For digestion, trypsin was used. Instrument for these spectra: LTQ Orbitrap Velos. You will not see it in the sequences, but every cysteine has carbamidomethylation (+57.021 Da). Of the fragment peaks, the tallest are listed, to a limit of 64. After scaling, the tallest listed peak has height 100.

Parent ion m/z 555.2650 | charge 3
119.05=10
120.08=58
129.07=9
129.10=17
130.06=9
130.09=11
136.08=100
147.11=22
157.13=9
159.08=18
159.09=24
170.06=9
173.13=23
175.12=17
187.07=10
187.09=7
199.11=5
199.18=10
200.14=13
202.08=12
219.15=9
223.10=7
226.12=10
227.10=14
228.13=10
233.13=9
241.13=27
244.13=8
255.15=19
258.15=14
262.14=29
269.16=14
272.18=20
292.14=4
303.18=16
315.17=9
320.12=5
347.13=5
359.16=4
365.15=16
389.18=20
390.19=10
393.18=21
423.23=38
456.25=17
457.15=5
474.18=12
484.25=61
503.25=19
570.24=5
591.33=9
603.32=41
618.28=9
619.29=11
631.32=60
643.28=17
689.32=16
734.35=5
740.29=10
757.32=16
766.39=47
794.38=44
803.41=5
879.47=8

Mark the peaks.
147.11 y1, 262.14 y2, 393.18 y3, 643.28 y5, 757.32 y6, 258.15 b2, 484.25 b4, 631.32 b5, 794.38 b6, 129.10 y1-H2O, 130.09 y1-NH3, 244.13 y2-H2O, 740.29 y6-NH3, 241.13 b2-NH3, 389.18 b6-NH3 2+, 456.25 a4, 603.32 a5, 766.39 a6, 199.11 internal PE-CO, 200.14 internal LN-CO, 202.08 internal NS, 227.10 internal PE, 228.13 internal LN, 315.17 internal LNS, 347.13 internal NSY-H2O, 365.15 internal NSY, 120.08 imm F, 136.08 imm Y

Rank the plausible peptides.
TRPEFYLNSYMN(+0.98)K
Posterior probability: 99%

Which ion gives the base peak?
It is imm Y at m/z 136.08: the immonium ion of tyrosine.

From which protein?
Collagen alpha-3(VI) chain (COL6A3, P12111), residues 1076 to 1088.